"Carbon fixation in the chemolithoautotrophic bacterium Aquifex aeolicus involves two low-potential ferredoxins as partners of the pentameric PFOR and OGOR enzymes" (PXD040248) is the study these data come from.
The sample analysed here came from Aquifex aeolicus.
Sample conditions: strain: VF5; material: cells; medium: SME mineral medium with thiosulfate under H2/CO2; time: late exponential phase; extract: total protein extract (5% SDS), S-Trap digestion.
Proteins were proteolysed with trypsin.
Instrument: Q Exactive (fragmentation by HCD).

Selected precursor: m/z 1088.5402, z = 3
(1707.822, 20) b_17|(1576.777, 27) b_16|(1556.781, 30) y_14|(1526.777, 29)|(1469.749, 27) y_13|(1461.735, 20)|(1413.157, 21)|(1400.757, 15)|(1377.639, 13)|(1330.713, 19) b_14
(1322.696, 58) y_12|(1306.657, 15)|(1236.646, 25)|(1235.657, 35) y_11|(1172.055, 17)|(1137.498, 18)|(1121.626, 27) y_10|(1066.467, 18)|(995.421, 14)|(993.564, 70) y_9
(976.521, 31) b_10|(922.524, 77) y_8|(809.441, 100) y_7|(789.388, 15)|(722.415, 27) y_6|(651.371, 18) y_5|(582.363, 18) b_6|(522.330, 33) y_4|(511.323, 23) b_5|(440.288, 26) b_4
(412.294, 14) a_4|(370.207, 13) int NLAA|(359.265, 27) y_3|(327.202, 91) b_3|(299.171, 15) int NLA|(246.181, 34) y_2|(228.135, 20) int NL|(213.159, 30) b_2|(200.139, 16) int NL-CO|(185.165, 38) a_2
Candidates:
- LVNLAAAEGHPASVMDMSFSNQALSAEYIVK: very high
Mods: none; Elemental formula: C143H227N37O46S2; Bond coverage: 21 of 30; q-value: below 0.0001; Observed mass: 3262.599 Da; Order taken from the database: L1-V2, A7-H10, P11-V14, M15-D16, V30-K31